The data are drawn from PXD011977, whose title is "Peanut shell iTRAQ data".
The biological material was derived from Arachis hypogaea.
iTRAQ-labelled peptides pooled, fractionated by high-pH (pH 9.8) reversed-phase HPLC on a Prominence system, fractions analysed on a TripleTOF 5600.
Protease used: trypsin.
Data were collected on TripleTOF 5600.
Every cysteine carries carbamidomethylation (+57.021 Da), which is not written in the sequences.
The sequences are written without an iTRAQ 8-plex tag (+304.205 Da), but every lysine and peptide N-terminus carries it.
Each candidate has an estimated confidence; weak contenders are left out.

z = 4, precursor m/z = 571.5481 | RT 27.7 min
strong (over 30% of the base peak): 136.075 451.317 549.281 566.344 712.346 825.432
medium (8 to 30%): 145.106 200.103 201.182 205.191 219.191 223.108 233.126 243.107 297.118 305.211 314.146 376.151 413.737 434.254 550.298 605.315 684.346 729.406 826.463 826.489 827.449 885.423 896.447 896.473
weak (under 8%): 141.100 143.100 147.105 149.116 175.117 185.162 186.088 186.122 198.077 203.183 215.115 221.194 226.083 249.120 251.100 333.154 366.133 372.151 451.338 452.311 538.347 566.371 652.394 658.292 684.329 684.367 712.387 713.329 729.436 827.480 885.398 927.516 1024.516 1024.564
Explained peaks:
451.317  y(1)
566.344  y(2)
729.406  y(3)
826.463  y(4)
413.737  y(4)^2+
927.516  y(5)
434.254  b(1)
549.281  b(2)
712.346  b(3)
825.432  b(4)
896.473  b(5)
1024.516  b(6)
712.387  y(3)-NH3
684.346  a(3)
186.088  internal-NA
200.103  internal-AQ
215.115  internal-QN-CO
243.107  internal-QN
314.146  internal-AQN
333.154  internal-NAF
376.151  internal-PYD
136.075  immonium Y
305.211  tag ion
Ranked matches:
1) EDYLAQNAFTPYDK | 0.99
Modified residues: only the fixed ones
Formula: C90[13C]14H155N23[15N]2O32
Calculated mass: 2282.1680 Da
Error: -2.1 ppm
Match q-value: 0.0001
Protein match: V-type proton ATPase catalytic subunit A (Ahy_A04g021649, A0A445DLJ6)
Residues: 604-617
Residues the ladder does not order: N7-F9